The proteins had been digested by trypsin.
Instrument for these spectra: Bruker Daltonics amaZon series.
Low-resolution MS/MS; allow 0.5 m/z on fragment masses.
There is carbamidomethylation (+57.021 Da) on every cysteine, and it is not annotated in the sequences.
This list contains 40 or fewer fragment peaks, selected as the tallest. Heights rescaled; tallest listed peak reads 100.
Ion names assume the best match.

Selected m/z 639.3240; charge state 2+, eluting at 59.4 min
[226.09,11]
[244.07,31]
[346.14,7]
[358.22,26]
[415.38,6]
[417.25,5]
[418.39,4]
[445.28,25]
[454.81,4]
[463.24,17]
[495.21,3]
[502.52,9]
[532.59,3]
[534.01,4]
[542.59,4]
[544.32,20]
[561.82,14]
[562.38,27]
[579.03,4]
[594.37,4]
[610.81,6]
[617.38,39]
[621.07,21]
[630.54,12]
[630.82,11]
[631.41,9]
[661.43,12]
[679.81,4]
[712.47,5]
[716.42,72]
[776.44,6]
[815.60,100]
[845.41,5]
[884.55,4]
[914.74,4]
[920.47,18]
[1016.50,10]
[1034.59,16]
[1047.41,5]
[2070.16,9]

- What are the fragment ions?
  {"226.09": "y(2)-H2O", "244.07": "y(2)", "346.14": "b(3)-H2O", "358.22": "y(3)", "415.38": "y(4)", "445.28": "b(4)-H2O", "463.24": "b(4)", "502.52": "y(5)", "544.32": "b(5)-H2O", "562.38": "b(5)", "617.38": "y(6)", "630.54": "precursor-H2O++", "661.43": "b(6)", "716.42": "y(7)", "776.44": "b(7)", "815.60": "y(8)", "845.41": "b(8)-H2O", "914.74": "y(9)", "920.47": "b(9)", "1016.50": "b(10)-H2O", "1034.59": "b(10)"}

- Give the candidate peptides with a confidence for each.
  #1 EYAVVVDSGNPK: confident, 99%

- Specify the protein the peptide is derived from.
  Terpenoid cyclase domain-containing protein (dnl_46020, A0A975GID3), residues 173 to 184.

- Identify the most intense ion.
  m/z 815.60 is identified as y(8), representing the last 8 residues (VVDSGNPK), charge 1+.

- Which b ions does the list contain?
  b4, b5, b6, b7, b9 and b10.